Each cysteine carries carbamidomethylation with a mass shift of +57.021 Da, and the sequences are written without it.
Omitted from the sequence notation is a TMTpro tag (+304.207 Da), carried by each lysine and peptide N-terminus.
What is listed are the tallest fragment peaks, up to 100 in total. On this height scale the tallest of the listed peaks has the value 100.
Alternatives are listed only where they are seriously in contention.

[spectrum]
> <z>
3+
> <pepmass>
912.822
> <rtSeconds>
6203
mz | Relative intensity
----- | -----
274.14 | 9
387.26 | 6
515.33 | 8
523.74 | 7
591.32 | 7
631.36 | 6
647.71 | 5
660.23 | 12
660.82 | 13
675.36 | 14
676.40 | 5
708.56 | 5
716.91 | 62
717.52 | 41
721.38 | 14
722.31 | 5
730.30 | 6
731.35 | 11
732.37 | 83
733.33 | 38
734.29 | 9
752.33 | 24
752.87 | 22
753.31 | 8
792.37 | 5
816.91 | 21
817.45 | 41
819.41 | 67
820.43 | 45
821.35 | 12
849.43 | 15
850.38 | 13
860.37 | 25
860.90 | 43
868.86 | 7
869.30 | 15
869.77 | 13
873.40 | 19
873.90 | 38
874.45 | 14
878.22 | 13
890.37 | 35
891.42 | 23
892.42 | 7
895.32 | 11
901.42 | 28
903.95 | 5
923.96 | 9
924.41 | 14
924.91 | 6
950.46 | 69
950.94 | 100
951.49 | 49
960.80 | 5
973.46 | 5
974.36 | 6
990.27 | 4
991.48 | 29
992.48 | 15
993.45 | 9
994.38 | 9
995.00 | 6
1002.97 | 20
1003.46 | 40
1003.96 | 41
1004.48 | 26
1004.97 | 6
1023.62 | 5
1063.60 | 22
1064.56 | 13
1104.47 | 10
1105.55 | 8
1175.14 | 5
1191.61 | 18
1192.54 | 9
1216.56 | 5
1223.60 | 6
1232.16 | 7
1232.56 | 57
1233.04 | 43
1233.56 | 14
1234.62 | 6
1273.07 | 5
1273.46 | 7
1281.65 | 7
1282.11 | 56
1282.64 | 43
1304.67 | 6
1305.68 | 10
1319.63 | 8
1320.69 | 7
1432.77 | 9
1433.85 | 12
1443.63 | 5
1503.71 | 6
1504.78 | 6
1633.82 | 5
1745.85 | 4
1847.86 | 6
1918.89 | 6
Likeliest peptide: TSDIGATLQQIAELTASGCQIVR
Est. probability: 0.99
Runners-up: none found
Calculated monoisotopic mass: 2735.4448 Da; Intensity explained: 51%; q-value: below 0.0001; Taxon: Streptomyces formicae; Neutral mass: 2735.444 Da
Identified fragments:
274.14,y2
387.26,y3
515.33,y4
675.36,y5
676.40,y5 isotope
716.91,b11 2+
721.38,b4
722.31,b4 isotope
732.37,y6
733.33,y6 isotope
752.33,b12 2+
816.91,b13 2+
819.41,y7
820.43,y7 isotope
849.43,b6
873.90,b14 2+
890.37,y8
891.42,y8 isotope
924.41,b15 2+
950.46,b7
973.46,y9-H2O
974.36,y9-NH3
991.48,y9
992.48,y9 isotope
1003.46,b17 2+
1063.60,b8
1064.56,b8 isotope
1104.47,y10
1105.55,y10 isotope
1191.61,b9
1192.54,b9 isotope
1216.56,y11-NH3
1232.56,b21 2+
1282.11,b22 2+
1304.67,y12
1319.63,b10
1320.69,b10 isotope
1432.77,b11
1503.71,b12
1504.78,b12 isotope
1745.85,b14

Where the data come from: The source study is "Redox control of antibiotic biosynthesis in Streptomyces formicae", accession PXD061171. Material from Streptomyces formicae was analysed. Experimental condition: material: whole-cell biomass; medium: SFM agar; time: 5 days growth. Enzyme used for proteolysis: trypsin. The fragmentation method was CID, and the measurements were made on Orbitrap Eclipse. Fragment m/z values are accurate only to about 0.5.